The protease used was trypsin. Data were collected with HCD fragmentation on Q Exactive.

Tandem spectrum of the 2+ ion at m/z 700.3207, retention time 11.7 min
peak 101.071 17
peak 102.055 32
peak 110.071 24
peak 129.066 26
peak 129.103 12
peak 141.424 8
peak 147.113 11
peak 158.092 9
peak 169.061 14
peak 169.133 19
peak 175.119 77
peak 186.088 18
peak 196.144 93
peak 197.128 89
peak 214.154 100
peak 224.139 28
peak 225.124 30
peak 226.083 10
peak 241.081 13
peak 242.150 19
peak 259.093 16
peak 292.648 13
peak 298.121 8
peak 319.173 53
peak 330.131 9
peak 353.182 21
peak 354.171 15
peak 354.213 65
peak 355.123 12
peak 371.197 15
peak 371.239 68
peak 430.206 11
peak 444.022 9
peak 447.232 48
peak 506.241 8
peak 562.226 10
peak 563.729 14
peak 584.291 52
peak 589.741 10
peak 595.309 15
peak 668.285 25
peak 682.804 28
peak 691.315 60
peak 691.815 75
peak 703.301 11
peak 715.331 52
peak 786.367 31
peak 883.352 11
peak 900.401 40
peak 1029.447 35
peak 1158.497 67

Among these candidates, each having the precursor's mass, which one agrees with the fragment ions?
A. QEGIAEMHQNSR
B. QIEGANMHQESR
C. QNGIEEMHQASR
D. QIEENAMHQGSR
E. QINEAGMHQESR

Chosen: D (QIEENAMHQGSR).

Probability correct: 99%
Peaks accounted for:
101.071: a1
102.055: Imm-E
110.071: Imm-H
158.092: y1-NH3
175.119: y1
186.088: internal NA
214.154: a2
224.139: b2-H2O
225.124: b2-NH3
241.081: internal EE-H2O
242.150: b2
259.093: internal EE
319.173: y3
353.182: b3-H2O
371.197: b3
430.206: y4-NH3
447.232: y4
584.291: y5
668.285: b6-NH3
691.315: precursor-H2O++
691.815: precursor-NH3++
715.331: y6
786.367: y7
1029.447: y9
1158.497: y10